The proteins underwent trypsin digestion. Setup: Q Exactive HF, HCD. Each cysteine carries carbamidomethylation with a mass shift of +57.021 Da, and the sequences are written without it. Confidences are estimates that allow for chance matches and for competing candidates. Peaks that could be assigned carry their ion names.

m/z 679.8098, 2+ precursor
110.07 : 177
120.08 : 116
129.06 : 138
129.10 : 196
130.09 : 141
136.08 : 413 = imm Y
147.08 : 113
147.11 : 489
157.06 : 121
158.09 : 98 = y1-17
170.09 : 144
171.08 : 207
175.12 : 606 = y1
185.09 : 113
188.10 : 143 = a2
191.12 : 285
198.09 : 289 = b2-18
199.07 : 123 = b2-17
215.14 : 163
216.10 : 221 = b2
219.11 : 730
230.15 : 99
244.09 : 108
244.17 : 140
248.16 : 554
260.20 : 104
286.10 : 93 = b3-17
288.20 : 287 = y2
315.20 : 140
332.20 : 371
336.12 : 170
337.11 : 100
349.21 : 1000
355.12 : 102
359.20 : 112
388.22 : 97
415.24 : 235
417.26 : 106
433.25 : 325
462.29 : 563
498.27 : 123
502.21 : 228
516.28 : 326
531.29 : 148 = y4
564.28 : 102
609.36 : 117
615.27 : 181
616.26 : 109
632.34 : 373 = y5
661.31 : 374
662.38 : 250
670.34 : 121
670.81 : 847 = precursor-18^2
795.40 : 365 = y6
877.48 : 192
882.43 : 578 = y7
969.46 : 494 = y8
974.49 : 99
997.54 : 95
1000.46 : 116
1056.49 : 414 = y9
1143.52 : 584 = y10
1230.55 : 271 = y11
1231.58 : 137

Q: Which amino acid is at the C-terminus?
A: R, that is, arginine.

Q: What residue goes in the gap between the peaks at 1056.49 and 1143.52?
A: The step is 87.03; serine (S) has residue mass 87.03 and matches it.

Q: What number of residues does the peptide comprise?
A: 12 residues long.

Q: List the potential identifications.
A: QSSSSSYTNELR
Est. probability: 0.99
Alternatives: none in contention